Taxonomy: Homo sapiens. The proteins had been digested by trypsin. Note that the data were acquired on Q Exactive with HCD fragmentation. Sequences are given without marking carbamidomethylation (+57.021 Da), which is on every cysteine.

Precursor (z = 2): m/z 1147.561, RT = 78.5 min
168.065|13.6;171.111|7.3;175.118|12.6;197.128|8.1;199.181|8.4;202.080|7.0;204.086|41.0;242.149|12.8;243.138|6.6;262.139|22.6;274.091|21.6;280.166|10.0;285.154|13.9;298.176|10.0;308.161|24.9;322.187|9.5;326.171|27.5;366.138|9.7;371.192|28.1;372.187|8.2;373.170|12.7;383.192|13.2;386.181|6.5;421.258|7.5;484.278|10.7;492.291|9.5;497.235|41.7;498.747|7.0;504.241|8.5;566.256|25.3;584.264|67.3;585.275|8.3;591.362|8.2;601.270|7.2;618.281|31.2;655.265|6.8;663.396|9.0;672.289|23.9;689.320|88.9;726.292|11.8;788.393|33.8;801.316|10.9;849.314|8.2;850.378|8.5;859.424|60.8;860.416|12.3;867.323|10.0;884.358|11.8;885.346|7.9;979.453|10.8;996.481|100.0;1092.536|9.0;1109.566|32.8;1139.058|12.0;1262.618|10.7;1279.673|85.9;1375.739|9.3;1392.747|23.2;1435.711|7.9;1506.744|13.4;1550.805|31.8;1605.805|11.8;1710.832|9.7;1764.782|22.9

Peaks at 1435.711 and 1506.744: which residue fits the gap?
A difference of 71.033 is observed; it matches alanine (A), residue mass 71.037.

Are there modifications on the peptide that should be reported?
Yes - cyclisation to pyroglutamate on the N-terminus.

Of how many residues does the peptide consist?
Residues: 22.

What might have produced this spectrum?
{"[-17.0265]-QTIGNSCGTIGLIHAVANNQDK": "99%"}

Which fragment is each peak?
internal IG at 171.111, internal NS at 202.080, internal AVA at 242.149, y2 at 262.139, internal IGN at 285.154, a3 at 298.176, b3-H2O at 308.161, internal IHA at 322.187, b3 at 326.171, y3-H2O at 372.187, y3-NH3 at 373.170, b4 at 383.192, internal GLIH at 421.258, b5 at 497.235, y4 at 504.241, b6-H2O at 566.256, b6 at 584.264, y5 at 618.281, y6-NH3 at 672.289, y6 at 689.320, b7-H2O at 726.292, y7 at 788.393, b8 at 801.316, y8 at 859.424, b9-H2O at 884.358, b9-NH3 at 885.346, y9-NH3 at 979.453, y9 at 996.481, y10-NH3 at 1092.536, y10 at 1109.566, parent-NH3²⁺ at 1139.058, y12 at 1279.673, y13-NH3 at 1375.739, y13 at 1392.747, b14 at 1435.711, b15 at 1506.744, y15 at 1550.805, b16 at 1605.805, y16 at 1710.832

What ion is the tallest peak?
m/z 996.481: y9, the last 9 residues (HAVANNQDK), charge 1+.

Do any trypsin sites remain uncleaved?
Missed sites: 0.

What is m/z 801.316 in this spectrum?
Identity of m/z 801.316: b8 - the first 8 residues (QTIGNSCG), charge 1+.